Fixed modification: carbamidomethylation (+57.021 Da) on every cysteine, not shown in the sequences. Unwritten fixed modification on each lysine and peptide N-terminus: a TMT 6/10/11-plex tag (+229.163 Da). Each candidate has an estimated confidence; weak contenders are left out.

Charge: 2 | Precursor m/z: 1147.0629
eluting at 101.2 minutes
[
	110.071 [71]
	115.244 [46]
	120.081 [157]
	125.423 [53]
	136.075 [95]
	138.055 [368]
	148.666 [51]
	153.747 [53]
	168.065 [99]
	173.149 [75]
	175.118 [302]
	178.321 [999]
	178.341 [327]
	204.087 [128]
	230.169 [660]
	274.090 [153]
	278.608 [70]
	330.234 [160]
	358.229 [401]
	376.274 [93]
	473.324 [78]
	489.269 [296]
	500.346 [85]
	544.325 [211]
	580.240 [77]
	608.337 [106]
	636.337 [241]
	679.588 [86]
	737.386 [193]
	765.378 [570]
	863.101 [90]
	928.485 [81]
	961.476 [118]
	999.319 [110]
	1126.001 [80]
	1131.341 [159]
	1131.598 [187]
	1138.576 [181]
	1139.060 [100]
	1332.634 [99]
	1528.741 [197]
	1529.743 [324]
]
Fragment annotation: 230.169 = whole tag, 765.378 = b4, 358.229 = b1, 1529.743 = y13 iso1, 175.118 = y1, 489.269 = b2, 636.337 = b3, 1528.741 = y13, 737.386 = a4, 330.234 = a1, 120.081 = imm. F, 608.337 = a3, 1332.634 = y11, 136.075 = imm. Y
Rank 1: QMFEPVSCTFTYLLGDR - good
Modified residues: only the fixed ones
Precursor mass error: -0.4 ppm
Intensity explained: 47%
Cleavages seen: 6 of 16
Protein's organism: Homo sapiens
Precursor neutral mass: 2292.111 Da
Order taken from the database: P5-V6, S7-D16

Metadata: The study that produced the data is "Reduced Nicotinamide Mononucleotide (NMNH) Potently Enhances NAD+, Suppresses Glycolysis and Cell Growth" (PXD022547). Species of origin: Homo sapiens. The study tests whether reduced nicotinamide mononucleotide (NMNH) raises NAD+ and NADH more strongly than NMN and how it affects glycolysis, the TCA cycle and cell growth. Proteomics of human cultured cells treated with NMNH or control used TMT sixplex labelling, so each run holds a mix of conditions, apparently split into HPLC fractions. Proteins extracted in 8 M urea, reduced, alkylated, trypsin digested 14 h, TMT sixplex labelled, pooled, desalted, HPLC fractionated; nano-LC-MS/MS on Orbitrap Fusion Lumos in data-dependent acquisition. Recorded for this sample: material: cultured cells. Proteins were digested with trypsin. The peptide ions were fragmented by HCD; the mass spectrometer was Orbitrap Fusion Lumos.